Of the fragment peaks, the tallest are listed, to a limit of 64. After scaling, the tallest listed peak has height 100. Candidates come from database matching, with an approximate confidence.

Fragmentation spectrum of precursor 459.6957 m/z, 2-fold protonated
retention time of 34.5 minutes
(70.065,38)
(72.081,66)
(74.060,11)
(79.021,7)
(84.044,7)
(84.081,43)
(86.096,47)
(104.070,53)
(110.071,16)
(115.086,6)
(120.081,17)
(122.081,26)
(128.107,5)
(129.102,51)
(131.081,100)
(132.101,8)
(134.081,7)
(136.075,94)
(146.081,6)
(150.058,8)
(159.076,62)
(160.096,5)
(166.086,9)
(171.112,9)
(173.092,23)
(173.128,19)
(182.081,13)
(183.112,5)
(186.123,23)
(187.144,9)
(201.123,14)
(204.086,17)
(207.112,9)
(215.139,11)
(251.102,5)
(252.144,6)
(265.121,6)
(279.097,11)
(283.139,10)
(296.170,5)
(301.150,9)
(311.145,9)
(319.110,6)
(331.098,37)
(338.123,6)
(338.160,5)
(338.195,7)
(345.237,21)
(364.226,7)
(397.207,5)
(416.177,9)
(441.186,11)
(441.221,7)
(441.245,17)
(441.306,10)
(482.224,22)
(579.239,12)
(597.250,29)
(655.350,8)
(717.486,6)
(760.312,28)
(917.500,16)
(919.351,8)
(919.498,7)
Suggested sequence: SAYDGKDY, probability 0.99
Modified residues: none; Intensity explained: 36%; Cleavages seen: 5 of 7; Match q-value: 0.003; Organism: Homo sapiens; Neutral mass: 917.377 Da; Order not shown by the fragments: G5-D7
Fragment annotation:
| m/z | ion |
|---|---|
| 84.081 | Imm-K-NH3 |
| 131.081 | a2 |
| 136.075 | Imm-Y |
| 159.076 | b2 |
| 182.081 | y1 |
| 279.097 | y2-H2O |
| 301.150 | int. DGK |
| 416.177 | y7++ |
| 482.224 | y4 |
| 579.239 | y5-H2O |
| 597.250 | y5 |
| 760.312 | y6 |

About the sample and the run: Species in the dataset: Homo sapiens and Human immunodeficiency virus 1. A protease was not used on the sample before the peptides were measured. Analysis was carried out on Q Exactive HF.